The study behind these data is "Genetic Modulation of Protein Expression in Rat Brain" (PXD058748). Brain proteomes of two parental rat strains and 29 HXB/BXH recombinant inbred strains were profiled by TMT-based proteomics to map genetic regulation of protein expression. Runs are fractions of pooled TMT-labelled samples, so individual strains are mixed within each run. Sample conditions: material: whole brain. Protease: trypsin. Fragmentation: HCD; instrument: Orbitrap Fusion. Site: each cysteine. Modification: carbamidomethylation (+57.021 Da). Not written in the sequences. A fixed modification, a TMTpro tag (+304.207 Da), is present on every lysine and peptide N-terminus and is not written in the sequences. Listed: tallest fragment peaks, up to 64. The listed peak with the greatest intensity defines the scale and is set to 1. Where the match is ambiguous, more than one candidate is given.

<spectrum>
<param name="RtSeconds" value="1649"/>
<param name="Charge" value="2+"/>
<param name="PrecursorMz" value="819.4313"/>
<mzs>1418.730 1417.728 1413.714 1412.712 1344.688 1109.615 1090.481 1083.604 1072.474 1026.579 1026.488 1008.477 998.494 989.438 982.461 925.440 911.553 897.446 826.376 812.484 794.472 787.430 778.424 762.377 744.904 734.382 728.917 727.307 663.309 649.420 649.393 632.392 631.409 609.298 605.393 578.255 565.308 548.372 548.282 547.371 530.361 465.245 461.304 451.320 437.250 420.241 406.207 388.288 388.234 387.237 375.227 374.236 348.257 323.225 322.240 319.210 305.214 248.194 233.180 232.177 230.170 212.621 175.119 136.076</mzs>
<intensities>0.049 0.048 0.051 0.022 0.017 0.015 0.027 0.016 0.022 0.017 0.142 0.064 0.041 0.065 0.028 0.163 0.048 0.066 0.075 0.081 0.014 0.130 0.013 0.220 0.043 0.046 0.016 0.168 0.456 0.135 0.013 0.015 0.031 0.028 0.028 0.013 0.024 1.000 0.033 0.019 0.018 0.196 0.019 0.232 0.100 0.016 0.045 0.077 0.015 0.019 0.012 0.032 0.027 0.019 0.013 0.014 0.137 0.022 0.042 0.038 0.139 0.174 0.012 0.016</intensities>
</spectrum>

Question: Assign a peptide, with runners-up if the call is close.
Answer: CM(ox)DVYTPK
Confidence: high

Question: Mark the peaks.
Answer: 451.32 = y1; 548.37 = y2; 649.42 = y3; 812.48 = y4; 911.55 = y5; 1026.58 = y6; 465.25 = b1; 727.31 = b3; 826.38 = b4; 989.44 = b5; 1090.48 = b6; 530.36 = y2-H2O; 631.41 = y3-H2O; 632.39 = y3-NH3; 794.47 = y4-H2O; 1109.62 = y7-CH4SO; 548.28 = b2-CH4SO; 663.31 = b3-CH4SO; 762.38 = b4-CH4SO; 925.44 = b5-CH4SO; 1026.49 = b6-CH4SO; 1072.47 = b6-H2O; 437.25 = a1; 787.43 = parent-CH4SO++; 136.08 = Imm-Y; 305.21 = intact tag

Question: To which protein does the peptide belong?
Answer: Casein kinase II subunit beta (Csnk2b, P67874), residues 140 to 147 (shared; other genes: 1).